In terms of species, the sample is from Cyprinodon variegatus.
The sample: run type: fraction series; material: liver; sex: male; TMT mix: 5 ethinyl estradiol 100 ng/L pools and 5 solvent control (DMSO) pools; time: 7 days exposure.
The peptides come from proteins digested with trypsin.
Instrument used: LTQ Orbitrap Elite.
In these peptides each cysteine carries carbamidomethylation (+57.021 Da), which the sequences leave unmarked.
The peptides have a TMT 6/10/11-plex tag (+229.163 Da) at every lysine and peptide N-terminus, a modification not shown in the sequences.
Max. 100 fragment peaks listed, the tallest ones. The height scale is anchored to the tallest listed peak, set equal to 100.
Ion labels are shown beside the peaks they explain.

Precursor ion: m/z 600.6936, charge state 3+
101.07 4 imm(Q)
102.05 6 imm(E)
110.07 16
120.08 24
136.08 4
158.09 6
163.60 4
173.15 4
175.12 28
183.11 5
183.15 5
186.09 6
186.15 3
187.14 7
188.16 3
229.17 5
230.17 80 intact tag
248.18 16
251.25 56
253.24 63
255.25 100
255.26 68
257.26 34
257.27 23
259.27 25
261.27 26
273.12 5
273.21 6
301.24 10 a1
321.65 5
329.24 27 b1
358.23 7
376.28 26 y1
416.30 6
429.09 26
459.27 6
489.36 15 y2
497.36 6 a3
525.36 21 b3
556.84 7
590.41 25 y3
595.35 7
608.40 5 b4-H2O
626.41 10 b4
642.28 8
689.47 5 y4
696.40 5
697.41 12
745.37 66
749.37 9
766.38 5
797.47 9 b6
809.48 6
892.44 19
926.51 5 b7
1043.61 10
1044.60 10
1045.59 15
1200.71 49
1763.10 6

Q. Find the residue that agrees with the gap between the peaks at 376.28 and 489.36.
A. Observed 113.08, residue mass 113.08, matched to leucine or isoleucine (L/I).

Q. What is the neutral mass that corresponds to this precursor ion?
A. Subtract 1.00728 from the m/z and multiply the result by 3: 1799.059 Da.

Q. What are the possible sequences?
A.
1. VPVTNGEGQVTLK (0.99)

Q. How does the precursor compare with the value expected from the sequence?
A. A theoretical m/z of 600.6926 puts the error at +1.7 ppm.

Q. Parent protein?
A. Complement C3-like (A0A3Q2EAS2), residues 298 to 310.